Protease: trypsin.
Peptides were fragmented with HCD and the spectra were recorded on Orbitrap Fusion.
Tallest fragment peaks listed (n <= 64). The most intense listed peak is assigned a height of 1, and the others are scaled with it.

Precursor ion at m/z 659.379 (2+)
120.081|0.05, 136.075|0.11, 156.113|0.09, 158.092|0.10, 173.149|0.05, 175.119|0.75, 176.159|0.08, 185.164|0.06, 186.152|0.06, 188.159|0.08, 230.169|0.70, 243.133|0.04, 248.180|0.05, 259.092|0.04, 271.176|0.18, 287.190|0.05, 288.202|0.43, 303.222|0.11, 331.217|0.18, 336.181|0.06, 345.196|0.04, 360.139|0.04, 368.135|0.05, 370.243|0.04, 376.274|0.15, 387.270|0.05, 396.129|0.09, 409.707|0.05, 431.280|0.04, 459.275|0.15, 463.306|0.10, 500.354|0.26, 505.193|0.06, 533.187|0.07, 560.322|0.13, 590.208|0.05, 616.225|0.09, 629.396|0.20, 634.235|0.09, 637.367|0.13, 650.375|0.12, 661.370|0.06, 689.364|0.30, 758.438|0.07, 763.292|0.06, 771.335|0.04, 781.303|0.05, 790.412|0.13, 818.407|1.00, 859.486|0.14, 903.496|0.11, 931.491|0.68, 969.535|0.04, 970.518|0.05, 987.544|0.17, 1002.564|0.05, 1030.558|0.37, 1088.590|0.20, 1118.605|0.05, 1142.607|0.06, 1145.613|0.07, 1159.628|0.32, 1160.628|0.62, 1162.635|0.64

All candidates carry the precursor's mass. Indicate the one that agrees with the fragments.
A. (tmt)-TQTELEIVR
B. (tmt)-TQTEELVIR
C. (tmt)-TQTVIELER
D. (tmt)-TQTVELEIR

B
Count of matched b and y ions: 11 for A, 15 for B, 7 for C and 9 for D.

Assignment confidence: firm
Peak identities: [(175.119, "y1 +R"), (288.202, "y2 +I"), (387.270, "y3 +V"), (500.354, "y4 +L"), (629.396, "y5 +E"), (758.438, "y6 +E"), (859.486, "y7 +T"), (987.544, "y8 +Q"), (331.217, "b1 +(tmt)-T"), (459.275, "b2 +Q"), (560.322, "b3 +T"), (689.364, "b4 +E"), (818.407, "b5 +E"), (931.491, "b6 +L"), (1030.558, "b7 +V"), (158.092, "y1-NH3"), (271.176, "y2-NH3"), (370.243, "y3-NH3"), (969.535, "y8-H2O"), (970.518, "y8-NH3"), (303.222, "a1"), (431.280, "a2"), (661.370, "a4"), (790.412, "a5"), (903.496, "a6"), (1002.564, "a7"), (650.375, "precursor-H2O++"), (243.133, "int EL"), (259.092, "int EE"), (360.139, "int TEE"), (230.169, "tag ion")]